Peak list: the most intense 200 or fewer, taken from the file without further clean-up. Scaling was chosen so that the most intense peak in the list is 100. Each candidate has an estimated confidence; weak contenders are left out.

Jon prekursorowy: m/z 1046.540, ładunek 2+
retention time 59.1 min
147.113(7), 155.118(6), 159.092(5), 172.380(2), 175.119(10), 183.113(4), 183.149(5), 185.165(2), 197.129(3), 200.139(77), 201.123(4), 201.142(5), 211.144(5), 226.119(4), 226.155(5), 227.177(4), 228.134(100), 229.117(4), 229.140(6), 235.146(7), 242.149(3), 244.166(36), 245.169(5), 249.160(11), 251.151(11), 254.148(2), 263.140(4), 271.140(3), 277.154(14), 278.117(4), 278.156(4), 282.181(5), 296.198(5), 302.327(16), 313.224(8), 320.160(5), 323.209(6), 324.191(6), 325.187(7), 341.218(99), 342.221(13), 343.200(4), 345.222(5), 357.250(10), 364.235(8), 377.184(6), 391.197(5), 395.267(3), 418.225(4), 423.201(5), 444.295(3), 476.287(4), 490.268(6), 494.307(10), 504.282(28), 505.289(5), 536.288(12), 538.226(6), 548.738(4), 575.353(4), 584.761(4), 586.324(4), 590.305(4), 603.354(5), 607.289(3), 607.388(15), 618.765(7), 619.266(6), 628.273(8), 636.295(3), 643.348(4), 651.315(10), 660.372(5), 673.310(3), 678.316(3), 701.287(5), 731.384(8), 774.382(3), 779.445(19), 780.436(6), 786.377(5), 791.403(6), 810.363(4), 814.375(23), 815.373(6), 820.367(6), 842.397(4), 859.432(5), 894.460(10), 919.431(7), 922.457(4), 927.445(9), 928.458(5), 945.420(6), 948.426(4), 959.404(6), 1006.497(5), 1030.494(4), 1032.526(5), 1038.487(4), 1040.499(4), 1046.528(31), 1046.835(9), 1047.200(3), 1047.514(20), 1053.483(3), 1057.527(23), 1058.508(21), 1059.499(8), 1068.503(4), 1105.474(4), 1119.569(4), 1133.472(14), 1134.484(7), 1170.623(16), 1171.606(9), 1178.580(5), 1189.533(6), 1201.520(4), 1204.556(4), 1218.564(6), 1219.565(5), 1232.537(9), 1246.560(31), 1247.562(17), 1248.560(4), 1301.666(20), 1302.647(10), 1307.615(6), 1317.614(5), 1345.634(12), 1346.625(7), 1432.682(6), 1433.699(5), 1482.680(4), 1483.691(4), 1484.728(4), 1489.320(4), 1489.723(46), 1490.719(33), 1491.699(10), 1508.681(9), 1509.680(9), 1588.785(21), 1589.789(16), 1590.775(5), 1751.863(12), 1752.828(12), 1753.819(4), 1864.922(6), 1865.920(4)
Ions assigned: y1 = 147.113, LP-CO internal = 183.149, a2 = 200.139, DL-CO internal = 201.123, a2 isotope = 201.142, LP internal = 211.144, y2-H2O = 226.155, IL internal = 227.177, b2 = 228.134, DL internal = 229.117, b2 isotope = 229.140, YV-CO internal = 235.146, y2 = 244.166, y2 isotope = 245.169, LY-CO internal = 249.160, LH internal = 251.151, YV internal = 263.140, LY internal = 277.154, LY internal isotope = 278.156, a3 = 313.224, YVG internal = 320.160, b3-H2O = 323.209, b3-NH3 = 324.191, b3 = 341.218, b3 isotope = 342.221, y3 = 357.250, LHL internal = 364.235, GDLH internal = 423.201, a4 = 476.287, y4 = 494.307, b4 = 504.282, b4 isotope = 505.289, a5 = 575.353, b5-NH3 = 586.324, b5 = 603.354, y5 = 607.388, b6-NH3 = 643.348, b6 = 660.372, b7-NH3 = 774.382, y7 = 779.445, y14-NH3^2+ = 786.377, b7 = 791.403, y8 = 894.460, b8 = 922.457, y9-NH3 = 1040.499, precursor^2+ = 1046.528, y9 = 1057.527, y10 = 1170.623, y11 = 1301.666, y12 = 1432.682, y13 = 1489.723, y13 isotope = 1490.719, y14 = 1588.785, y14 isotope = 1589.789, y15 = 1751.863, y16 = 1864.922, y16 isotope = 1865.920
Ranking: {"NILYVGMMLYDGDLHLPK": 0.90}
Calculated mass: 2091.0533 Da
Explained intensity: 58%
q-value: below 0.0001
Residues the ladder does not order: N1-I2, G12-D13

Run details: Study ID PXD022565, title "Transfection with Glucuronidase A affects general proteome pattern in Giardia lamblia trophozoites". This one is from Giardia duodenalis assemblage B. The sample was digested using trypsin. The mass spectrometer used was Q Exactive HF, with HCD as the fragmentation method.